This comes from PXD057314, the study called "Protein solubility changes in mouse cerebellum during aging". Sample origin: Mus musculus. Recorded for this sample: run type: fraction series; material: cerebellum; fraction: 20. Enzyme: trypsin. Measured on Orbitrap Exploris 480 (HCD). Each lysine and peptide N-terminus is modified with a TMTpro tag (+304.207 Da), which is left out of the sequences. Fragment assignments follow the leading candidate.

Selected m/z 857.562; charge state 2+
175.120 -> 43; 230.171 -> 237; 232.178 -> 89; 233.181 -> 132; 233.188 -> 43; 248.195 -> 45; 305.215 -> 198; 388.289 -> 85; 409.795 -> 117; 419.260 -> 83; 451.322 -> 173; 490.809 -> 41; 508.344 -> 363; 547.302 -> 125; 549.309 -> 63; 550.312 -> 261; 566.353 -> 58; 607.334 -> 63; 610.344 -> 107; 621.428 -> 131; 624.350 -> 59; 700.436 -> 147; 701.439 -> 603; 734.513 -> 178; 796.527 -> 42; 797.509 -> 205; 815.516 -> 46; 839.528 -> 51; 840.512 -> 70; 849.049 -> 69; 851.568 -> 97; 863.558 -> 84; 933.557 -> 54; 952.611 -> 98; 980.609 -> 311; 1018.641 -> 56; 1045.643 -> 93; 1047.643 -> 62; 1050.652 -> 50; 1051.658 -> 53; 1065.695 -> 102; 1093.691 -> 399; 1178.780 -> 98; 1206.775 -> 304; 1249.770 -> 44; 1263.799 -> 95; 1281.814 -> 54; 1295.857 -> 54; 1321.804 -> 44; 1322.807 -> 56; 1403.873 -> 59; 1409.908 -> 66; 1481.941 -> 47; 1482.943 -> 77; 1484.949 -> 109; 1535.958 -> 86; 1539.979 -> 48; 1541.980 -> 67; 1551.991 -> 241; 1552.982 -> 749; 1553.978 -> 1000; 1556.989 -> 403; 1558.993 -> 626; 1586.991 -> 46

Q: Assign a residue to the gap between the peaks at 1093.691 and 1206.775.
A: The step is 113.084; leucine or isoleucine (L/I) has residue mass 113.084 and matches it.

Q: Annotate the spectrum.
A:
- y1 +K, 451.322
- y2 +G, 508.344
- y3 +I, 621.428
- y4 +L, 734.513
- y5 +E, 863.558
- y6 +K, 1295.857
- b1 +N, 419.260
- b2 +K, 851.568
- b3 +E, 980.609
- b4 +L, 1093.691
- b5 +I, 1206.775
- b6 +G, 1263.799
- a3, 952.611
- a4, 1065.695
- a5, 1178.780
- precursor-NH3^2+, 849.049
- intact tag, 305.215

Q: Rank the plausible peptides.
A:
  NKELIGK - high, 90%
  NKEIIGK - very low, 5%

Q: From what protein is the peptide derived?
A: Catenin delta-1 (Ctnnd1, P30999), residues 743 to 749 (not unique: other genes encoding it, 4).